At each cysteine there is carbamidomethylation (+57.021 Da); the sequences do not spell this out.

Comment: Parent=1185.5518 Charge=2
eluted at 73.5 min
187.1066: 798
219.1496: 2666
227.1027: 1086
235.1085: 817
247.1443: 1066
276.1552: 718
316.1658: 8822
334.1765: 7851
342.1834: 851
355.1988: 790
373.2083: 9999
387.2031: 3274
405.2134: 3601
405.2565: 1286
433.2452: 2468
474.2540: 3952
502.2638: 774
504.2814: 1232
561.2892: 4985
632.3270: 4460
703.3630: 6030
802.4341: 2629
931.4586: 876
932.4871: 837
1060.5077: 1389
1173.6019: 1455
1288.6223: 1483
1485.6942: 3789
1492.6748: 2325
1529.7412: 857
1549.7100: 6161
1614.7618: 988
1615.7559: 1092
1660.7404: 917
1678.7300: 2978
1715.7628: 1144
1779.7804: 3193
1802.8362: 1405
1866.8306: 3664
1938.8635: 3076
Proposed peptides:
- VSFVASTEGGM(ox)DIEEVAASTPEK 0.99
Calculated monoisotopic mass: 2369.0944 Da | Cleavages seen: 19 of 22 | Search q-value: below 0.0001 | Source protein: Succinate--CoA ligase [ADP-forming] subunit beta (sucC, A1AZH7) | Residues whose order the peaks leave open: V1-S2, G10-M11, E22-K23
Marked peaks:
* 373.2083 = y3+
* 316.1658 = b3-H2O+
* 334.1765 = b3+
* 1549.7100 = y15+
* 703.3630 = y7+
* 561.2892 = y5+
* 632.3270 = y6+
* 474.2540 = y4+
* 1866.8306 = y18+
* 405.2134 = internal-SFVA
* 1779.7804 = y17+
* 1678.7300 = y16+
* 219.1496 = internal-FV-CO
* 802.4341 = y8+
* 433.2452 = b4+
* 1492.6748 = y14+
* 1288.6223 = y12+
* 1173.6019 = y11+
* 1802.8362 = y18-CH4SO+
* 1060.5077 = y10+
* 504.2814 = b5+
* 227.1027 = internal-PE
* 247.1443 = internal-FV
* 1660.7404 = y16-H2O+
* 931.4586 = y9+
* 235.1085 = internal-SF
* 187.1066 = b2+
* 355.1988 = y3-H2O+
* 276.1552 = y2+

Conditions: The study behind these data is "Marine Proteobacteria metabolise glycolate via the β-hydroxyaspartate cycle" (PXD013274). The sample was taken from Paracoccus denitrificans PD1222. The sample: strain: PD1222; material: cells; time: mid-exponential phase; extract: SDS lysate, tryptic peptides (SP3). Peptides were generated by digestion with trypsin. The instrument in this experiment was Q Exactive.